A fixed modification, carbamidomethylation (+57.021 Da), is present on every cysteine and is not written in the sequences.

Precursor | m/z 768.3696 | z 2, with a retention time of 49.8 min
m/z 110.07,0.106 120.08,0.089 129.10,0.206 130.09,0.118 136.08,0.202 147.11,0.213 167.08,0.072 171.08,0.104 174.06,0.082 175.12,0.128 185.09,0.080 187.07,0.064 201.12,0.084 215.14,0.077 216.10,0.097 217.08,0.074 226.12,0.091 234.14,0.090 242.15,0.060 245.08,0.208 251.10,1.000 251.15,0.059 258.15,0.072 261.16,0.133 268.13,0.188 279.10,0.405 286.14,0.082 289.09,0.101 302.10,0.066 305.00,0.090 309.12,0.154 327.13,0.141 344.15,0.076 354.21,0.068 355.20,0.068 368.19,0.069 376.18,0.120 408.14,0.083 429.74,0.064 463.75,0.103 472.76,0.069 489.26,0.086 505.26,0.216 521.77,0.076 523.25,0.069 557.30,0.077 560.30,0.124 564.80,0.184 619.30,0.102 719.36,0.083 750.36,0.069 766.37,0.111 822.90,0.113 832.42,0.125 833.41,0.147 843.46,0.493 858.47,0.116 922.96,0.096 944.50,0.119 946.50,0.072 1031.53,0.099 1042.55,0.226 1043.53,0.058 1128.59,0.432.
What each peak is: 147.11 (y1 +K); 261.16 (y2 +N); 376.18 (y3 +D); 489.26 (y4 +I); 560.30 (y5 +A); 843.46 (y8 +PSV); 944.50 (y9 +T); 472.76 (y9^2); 1031.53 (y10 +S); 1128.59 (y11 +P); 564.80 (y11^2); 279.10 (b2 +DY); 408.14 (b3 +E); 129.10 (y1-H2O); 130.09 (y1-NH3); 463.75 (y9-H2O^2); 251.10 (a2); 167.08 (int PS-H2O); 185.09 (int PS); 258.15 (int SVA); 268.13 (int PST-H2O); 286.14 (int PST); 355.20 (int PSVA); 136.08 (Y immonium)
Best hit: DYEPSTPSVAIDNK (confidence 99%)
Elemental formula: C66H102N16O26; Calculated monoisotopic mass: 1534.7151 Da; Mass error: +6.2 ppm; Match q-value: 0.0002; Order not fixed by the main ion series: D1-Y2, P7-V9

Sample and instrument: Protein cleavage by trypsin. Instrument = Q Exactive HF-X; fragmentation = HCD.